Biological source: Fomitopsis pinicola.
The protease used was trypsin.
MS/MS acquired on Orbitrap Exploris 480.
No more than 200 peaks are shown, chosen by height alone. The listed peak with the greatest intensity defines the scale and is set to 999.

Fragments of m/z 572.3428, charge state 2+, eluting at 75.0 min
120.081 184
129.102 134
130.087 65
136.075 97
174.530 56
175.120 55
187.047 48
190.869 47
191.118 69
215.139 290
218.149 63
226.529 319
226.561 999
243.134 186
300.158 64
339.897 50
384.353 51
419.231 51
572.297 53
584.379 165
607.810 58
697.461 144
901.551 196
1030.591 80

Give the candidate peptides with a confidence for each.
LEGFLGPLVAK (very strong)

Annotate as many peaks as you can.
[(120.081, "immonium F"), (129.102, "y1-H2O"), (130.087, "y1-NH3"), (215.139, "a2"), (218.149, "y2"), (243.134, "b2"), (300.158, "b3"), (584.379, "y6"), (697.461, "y7"), (901.551, "y9"), (1030.591, "y10")]

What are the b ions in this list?
b2 and b3.

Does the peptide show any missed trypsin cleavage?
Zero missed sites.